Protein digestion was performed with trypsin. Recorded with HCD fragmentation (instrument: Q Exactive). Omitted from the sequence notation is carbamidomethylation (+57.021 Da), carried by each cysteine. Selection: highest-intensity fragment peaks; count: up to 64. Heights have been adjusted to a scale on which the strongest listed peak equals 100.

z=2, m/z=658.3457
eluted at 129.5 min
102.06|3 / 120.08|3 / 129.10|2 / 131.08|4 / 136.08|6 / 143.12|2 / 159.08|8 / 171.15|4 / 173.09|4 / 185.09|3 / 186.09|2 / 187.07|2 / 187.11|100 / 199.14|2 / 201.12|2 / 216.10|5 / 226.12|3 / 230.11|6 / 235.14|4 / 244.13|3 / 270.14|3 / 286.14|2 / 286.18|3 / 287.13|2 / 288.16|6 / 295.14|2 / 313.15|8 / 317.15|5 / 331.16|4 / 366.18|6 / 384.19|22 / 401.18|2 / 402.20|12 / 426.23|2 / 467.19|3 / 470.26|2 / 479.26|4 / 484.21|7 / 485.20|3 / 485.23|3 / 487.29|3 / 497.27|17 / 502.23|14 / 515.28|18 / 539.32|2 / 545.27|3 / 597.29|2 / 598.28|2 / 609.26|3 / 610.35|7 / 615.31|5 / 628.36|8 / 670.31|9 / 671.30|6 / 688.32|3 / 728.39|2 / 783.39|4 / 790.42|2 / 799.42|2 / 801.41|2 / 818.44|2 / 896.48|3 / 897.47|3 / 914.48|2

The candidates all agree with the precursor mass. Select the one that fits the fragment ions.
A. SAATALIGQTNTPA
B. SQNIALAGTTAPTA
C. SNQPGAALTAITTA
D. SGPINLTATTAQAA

A, i.e. SAATALIGQTNTPA. A count of matched b and y ions gives 11 for A, 2 for B, 1 for C and 0 for D.

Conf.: 0.99
Assigned peaks:
a2	131.08
b2	159.08
internal-AT	173.09
internal-GQ	186.09
y2	187.11
internal-TN	216.10
internal-AAT-H2O	226.12
b3	230.11
internal-AAT	244.13
y3-H2O	270.14
internal-TAL	286.18
internal-GQT	287.13
y3	288.16
b4-H2O	313.15
internal-TNT	317.15
b4	331.16
b5-H2O	384.19
internal-GQTN	401.18
b5	402.20
y5-H2O	485.23
a6	487.29
b6-H2O	497.27
b6	515.28
b7-H2O	610.35
b7	628.36
y7-H2O	670.31
y7-NH3	671.30
y7	688.32
y8-H2O	783.39
y8	801.41
b10-H2O	896.48
b10-NH3	897.47
b10	914.48